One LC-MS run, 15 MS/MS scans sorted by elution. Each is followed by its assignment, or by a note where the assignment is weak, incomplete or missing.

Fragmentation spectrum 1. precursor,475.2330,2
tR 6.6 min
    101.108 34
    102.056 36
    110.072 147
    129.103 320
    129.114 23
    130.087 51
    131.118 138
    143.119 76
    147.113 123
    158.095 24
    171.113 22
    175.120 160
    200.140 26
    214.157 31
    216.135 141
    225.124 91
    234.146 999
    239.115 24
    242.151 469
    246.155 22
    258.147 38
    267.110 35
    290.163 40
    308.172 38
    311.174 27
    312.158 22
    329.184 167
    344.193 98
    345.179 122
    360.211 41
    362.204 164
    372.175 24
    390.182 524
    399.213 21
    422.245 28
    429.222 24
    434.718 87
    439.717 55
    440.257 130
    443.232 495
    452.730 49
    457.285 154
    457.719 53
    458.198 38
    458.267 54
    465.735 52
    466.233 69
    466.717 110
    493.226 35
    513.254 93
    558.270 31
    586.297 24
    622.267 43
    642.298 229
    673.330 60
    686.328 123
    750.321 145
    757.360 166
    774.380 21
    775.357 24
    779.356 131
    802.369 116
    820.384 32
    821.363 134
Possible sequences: unknown

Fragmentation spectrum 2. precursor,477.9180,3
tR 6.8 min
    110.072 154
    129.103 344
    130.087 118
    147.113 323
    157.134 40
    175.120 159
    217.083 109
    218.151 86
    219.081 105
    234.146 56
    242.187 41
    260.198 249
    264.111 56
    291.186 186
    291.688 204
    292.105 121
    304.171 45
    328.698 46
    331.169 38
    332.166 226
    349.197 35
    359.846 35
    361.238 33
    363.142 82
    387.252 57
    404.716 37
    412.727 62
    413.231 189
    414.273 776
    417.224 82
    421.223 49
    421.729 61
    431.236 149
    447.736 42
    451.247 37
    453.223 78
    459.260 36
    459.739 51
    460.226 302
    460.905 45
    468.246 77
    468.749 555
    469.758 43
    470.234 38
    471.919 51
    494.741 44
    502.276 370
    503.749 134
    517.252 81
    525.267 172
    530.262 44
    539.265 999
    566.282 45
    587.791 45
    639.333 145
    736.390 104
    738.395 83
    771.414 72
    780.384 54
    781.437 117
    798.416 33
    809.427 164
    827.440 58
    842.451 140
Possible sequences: not identified

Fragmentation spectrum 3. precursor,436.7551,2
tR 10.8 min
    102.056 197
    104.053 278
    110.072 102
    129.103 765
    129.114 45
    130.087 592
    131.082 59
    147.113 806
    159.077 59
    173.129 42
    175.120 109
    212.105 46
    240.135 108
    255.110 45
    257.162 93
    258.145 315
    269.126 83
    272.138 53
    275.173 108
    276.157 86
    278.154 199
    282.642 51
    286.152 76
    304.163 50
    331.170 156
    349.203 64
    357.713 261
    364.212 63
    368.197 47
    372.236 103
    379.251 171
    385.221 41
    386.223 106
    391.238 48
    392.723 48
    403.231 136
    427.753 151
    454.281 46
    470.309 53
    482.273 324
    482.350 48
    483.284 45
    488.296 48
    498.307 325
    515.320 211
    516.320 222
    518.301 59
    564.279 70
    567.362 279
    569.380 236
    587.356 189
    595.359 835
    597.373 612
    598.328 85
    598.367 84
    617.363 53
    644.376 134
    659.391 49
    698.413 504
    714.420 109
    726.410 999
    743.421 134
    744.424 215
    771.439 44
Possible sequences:
1. ERPVLMK - 75%
Peaks accounted for:
  726.410 b6
  595.359 b5
  147.113 y1
  129.103 y1-H2O
  130.087 y1-NH3
  482.273 b4
  567.362 a5
  104.053 imm. M
  278.154 y2
  102.056 a1
  587.356 y5
  427.753 p-H2O++
  372.236 y6++
  269.126 b2-NH3
  286.152 b2
  391.238 y3
  454.281 a4
  129.114 imm. R

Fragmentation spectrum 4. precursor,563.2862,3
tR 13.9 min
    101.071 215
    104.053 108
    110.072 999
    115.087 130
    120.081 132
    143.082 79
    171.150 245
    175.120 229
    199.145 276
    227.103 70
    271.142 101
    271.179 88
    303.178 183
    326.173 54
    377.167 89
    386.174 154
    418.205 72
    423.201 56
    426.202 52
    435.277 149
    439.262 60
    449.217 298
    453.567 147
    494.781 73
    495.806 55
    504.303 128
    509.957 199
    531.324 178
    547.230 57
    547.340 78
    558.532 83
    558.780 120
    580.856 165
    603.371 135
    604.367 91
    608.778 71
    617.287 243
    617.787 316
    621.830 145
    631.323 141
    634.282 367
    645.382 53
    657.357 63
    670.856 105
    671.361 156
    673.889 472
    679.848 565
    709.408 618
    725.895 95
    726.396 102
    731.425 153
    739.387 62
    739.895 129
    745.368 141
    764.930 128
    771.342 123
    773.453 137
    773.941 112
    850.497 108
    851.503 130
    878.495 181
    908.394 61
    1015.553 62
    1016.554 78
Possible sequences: unknown
Several fragments fit a peptide of similar m/z: RIYAVQFHPEVHHSEDGAR, charge 4, m/z 562.78; its peaks: y1 175.120, y3 303.178, y4 418.205, y6 634.282, b6 731.425, y7 771.342, y8 908.394, b8 1015.553

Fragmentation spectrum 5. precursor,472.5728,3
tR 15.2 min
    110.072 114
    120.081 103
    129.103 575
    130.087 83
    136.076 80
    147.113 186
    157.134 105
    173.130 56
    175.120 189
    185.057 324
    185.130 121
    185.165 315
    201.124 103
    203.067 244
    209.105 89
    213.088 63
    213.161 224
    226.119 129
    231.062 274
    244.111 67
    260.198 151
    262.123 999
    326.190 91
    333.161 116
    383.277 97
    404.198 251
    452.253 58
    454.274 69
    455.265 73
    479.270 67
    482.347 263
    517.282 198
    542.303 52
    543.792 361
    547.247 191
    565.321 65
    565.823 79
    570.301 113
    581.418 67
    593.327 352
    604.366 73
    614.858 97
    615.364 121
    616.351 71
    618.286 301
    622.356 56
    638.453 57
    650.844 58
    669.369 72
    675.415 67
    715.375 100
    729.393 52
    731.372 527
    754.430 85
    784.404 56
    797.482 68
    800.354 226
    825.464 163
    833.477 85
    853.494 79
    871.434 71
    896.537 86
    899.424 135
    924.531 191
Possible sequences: no reliable match

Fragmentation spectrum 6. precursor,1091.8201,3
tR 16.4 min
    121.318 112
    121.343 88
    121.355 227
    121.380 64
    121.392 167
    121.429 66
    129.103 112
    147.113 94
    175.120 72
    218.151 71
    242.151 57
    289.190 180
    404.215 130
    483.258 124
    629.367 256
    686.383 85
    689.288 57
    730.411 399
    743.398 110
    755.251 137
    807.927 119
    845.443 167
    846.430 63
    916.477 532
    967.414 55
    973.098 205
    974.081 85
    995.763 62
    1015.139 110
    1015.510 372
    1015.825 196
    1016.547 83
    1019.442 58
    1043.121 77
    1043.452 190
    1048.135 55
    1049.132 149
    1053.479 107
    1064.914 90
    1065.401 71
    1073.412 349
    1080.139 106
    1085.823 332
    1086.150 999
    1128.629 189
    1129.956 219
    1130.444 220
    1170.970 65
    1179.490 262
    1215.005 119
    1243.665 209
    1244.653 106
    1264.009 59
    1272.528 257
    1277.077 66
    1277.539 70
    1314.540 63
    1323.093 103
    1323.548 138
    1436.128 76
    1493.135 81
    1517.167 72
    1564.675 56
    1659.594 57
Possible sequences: none found

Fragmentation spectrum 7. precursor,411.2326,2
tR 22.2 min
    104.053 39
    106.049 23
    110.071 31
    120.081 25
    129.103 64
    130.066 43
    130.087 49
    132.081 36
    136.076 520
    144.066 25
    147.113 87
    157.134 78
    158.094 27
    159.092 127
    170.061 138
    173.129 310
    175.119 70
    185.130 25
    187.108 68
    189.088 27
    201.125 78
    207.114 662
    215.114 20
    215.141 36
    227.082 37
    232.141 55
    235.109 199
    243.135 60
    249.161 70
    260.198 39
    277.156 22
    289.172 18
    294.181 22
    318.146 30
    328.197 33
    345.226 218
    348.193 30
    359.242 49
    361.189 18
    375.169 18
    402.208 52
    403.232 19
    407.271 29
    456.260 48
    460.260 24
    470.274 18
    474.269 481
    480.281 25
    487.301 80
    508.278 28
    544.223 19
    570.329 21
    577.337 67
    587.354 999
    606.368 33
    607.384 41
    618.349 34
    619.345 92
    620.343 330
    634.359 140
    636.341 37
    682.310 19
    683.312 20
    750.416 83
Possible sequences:
1. AYLELGR - 98%
Mass error: +7.7 ppm | Backbone bonds with an ion: 6 of 6
Peaks accounted for:
  587.354 y5
  207.114 a2
  136.076 imm. Y
  474.269 y4
  345.226 y3
  235.109 b2
  750.416 y6
  249.161 internal YL-CO
  175.119 y1
  243.135 internal LE
  232.141 y2
  456.260 y4-H2O
  215.141 internal LE-CO
  328.197 y3-NH3
  348.193 b3
  158.094 y1-NH3
  294.181 y5++
  277.156 internal YL
  570.329 y5-NH3
  215.114 y2-NH3

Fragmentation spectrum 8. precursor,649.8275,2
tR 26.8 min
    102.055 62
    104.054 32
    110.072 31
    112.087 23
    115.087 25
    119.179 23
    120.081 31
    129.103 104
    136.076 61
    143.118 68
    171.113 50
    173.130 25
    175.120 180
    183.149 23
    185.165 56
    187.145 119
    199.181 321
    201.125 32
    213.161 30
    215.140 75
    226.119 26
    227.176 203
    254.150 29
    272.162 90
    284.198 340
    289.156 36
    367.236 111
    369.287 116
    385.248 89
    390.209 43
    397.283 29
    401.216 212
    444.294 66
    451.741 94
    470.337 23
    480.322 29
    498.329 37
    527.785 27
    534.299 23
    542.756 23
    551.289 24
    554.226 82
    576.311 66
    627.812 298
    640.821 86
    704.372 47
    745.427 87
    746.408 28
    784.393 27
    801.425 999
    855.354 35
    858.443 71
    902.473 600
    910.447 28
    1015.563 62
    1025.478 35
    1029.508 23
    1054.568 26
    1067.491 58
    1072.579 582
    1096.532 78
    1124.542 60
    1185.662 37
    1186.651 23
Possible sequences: no reliable match
Several fragments fit a peptide of similar m/z: ILGITPQSVSGAR, charge 2, m/z 649.88; its peaks: y1 175.120, b2 227.176, b3 284.198, y4 390.209, b4 397.283, b5 498.329, y6 576.311, y7 704.372, y8 801.425, y9 902.473, y11 1072.579, y12 1185.662

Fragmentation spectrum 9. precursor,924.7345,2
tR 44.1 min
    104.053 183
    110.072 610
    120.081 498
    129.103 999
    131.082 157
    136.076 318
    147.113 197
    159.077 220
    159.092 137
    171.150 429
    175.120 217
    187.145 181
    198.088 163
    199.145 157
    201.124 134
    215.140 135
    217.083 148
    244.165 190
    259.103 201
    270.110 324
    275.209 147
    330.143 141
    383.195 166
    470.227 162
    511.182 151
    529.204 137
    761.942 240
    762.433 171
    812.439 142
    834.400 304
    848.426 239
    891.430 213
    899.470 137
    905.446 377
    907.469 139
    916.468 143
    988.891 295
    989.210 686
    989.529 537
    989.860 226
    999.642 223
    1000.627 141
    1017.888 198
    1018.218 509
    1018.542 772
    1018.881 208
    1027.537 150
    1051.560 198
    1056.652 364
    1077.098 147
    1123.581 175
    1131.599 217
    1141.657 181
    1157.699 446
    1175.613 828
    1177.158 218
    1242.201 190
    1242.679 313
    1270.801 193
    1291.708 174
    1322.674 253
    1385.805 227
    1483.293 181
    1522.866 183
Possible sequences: none found

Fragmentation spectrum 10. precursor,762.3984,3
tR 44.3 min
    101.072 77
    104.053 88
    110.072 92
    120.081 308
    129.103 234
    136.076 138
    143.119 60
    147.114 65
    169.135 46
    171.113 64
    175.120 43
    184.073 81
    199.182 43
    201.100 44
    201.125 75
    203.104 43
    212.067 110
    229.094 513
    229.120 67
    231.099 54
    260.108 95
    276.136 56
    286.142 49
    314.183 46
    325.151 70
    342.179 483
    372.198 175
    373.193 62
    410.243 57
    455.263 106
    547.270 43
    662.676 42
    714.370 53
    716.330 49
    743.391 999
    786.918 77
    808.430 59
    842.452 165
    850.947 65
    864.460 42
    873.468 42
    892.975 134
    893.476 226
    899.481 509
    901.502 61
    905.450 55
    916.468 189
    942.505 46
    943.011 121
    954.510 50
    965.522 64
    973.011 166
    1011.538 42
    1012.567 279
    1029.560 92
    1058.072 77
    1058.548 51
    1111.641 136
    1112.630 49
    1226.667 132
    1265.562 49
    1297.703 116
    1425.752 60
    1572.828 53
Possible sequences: unassigned

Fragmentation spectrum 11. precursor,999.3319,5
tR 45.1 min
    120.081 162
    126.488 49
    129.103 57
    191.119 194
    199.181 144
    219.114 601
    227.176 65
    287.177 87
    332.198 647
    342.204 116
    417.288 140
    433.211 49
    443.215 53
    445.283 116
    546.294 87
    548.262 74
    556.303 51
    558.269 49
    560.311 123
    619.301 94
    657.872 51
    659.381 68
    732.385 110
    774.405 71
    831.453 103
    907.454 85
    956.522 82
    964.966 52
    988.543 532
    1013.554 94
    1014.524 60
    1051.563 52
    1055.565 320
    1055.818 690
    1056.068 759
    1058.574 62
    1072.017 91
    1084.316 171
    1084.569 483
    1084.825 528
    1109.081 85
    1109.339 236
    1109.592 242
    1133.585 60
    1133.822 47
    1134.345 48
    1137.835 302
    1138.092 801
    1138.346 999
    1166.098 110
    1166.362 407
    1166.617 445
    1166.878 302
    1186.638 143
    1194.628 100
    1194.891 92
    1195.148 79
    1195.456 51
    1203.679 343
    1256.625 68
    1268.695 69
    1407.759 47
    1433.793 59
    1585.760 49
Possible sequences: none found

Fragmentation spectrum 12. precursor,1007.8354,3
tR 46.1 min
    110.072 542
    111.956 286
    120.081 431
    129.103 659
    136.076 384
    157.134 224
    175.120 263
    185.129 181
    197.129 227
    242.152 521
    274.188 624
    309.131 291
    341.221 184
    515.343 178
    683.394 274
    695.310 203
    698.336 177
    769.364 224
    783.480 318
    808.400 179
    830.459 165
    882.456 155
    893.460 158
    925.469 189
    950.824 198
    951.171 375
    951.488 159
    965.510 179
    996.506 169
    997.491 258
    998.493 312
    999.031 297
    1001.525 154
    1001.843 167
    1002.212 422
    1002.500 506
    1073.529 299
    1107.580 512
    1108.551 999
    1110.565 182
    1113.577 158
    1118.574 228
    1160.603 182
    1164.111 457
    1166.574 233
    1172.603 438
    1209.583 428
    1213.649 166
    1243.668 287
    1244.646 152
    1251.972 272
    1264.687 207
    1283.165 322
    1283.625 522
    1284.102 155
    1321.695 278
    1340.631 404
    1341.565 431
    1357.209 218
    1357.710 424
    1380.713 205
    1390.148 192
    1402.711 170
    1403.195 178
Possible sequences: no confident match
Several fragments fit a peptide of similar m/z: NGHADTVIGSLTAYGIAHAVFQDISPNPR, charge 3, m/z 1007.85; its peaks: y1 175.120, b3 309.131, b7 695.310, b8 808.400, b12 1166.574, y10 1172.603

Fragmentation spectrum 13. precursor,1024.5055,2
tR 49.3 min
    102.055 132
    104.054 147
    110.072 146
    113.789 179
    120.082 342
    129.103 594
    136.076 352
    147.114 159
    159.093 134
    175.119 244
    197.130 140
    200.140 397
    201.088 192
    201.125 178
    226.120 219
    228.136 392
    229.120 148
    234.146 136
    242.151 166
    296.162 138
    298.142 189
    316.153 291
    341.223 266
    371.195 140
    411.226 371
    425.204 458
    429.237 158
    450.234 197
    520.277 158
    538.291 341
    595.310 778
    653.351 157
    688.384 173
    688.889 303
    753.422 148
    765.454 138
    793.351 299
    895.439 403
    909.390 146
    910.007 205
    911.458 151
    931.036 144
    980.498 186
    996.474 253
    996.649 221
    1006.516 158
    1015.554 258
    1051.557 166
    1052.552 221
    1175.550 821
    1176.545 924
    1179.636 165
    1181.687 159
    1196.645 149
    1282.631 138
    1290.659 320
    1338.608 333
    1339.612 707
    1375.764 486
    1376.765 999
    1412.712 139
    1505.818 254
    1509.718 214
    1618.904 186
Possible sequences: unassigned

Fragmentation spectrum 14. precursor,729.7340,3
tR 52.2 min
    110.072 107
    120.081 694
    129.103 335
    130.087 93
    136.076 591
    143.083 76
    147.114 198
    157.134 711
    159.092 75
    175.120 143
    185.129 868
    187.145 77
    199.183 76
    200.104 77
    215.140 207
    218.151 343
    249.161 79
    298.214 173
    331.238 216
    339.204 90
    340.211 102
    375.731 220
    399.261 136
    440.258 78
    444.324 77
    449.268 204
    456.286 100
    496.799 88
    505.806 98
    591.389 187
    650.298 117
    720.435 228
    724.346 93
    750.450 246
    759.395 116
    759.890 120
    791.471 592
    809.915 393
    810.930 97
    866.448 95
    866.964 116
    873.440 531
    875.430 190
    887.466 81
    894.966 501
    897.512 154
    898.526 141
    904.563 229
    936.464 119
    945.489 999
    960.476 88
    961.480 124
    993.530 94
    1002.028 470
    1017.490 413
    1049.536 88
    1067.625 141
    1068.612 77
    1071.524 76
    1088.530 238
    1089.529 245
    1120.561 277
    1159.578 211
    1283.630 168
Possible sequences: unidentified

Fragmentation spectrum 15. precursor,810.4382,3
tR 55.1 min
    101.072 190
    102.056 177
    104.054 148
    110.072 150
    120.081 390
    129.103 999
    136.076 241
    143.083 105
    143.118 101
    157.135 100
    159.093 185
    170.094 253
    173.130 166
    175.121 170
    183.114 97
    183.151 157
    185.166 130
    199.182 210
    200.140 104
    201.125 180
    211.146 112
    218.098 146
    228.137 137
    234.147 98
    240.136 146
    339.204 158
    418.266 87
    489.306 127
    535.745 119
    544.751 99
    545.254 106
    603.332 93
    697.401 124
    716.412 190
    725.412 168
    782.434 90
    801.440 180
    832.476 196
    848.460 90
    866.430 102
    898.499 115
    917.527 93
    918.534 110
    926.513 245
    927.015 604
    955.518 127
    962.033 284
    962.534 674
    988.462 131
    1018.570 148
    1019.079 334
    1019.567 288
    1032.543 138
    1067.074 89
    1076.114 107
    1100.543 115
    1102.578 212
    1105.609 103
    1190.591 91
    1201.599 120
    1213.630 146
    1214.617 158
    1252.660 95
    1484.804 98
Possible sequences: no confident match

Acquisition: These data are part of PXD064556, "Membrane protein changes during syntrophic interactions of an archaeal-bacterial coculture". The study's record names Nitratidesulfovibrio vulgaris str. Hildenborough and Methanococcus maripaludis S2. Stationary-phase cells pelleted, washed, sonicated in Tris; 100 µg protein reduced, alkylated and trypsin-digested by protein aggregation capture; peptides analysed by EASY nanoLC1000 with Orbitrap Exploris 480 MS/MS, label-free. Sample details: material: whole cells; medium: CCMA medium, anaerobic, 37 °C; time: stationary phase. enzyme=trypsin. Run on Orbitrap Exploris 480, fragmented with HCD.